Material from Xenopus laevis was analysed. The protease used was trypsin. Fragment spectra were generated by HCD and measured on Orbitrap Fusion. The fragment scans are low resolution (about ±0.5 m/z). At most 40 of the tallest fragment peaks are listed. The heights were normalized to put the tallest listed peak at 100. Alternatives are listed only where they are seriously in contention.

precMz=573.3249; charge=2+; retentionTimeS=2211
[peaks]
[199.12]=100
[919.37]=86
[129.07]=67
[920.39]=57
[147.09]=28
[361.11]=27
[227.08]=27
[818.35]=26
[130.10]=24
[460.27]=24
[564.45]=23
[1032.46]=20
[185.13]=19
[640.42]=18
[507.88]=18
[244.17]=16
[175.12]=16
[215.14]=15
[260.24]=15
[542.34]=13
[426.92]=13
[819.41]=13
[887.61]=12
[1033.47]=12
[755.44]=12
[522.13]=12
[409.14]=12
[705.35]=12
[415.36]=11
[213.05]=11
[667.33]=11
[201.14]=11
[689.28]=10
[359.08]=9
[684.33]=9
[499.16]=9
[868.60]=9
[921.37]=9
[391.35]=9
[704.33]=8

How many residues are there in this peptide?
10 amino acid residues.

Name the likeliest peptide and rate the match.
LLTNDEVTIK
Est. probability: 99%
Could also be: none close

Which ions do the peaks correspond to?
147.09 -> y1, 260.24 -> y2, 361.11 -> y3, 460.27 -> y4, 704.33 -> y6, 818.35 -> y7, 919.37 -> y8, 1032.46 -> y9, 227.08 -> b2, 129.07 -> y1-H2O, 507.88 -> y9-H2O^2+, 199.12 -> a2, 564.45 -> prec-H2O^2+, 819.41 -> y7 iso1, 920.39 -> y8 iso1, 1033.47 -> y9 iso1

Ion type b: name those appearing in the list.
b2.

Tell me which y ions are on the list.
y1, y2, y3, y4, y6, y7, y8 and y9.

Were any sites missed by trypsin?
The peptide contains none.